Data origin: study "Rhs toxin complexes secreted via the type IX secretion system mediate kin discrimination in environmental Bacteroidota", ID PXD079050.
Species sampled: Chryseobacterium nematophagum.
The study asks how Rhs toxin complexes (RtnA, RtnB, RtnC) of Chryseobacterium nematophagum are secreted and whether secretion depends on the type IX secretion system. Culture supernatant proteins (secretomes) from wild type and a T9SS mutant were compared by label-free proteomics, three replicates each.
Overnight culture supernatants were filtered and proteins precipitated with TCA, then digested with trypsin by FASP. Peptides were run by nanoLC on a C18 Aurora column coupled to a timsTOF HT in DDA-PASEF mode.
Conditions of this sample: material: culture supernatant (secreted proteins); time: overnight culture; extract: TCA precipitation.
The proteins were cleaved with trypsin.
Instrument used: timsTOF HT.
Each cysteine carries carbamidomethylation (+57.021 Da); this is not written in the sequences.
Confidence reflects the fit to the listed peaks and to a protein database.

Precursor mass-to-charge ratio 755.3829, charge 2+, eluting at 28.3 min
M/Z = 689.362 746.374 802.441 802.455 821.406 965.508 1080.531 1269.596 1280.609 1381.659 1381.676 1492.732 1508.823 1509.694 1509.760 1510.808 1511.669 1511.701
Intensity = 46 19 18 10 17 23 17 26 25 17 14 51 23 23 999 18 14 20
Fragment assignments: y6 689.362, y7 802.441, y8 965.508, y9 1080.531, y11 1280.609, y12 1381.659, b7 821.406, p-H2O 2+ 746.374, p 1509.760
Likeliest peptide: KTAEDYLGQEVTR (confidence 0.90)
Modifications: none
Molecular formula: C64H104N18O24
Mass error: +2.8 ppm
Share of listed intensity explained: 86%
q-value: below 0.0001
Species: Chryseobacterium nematophagum
Measured neutral mass: 1508.751 Da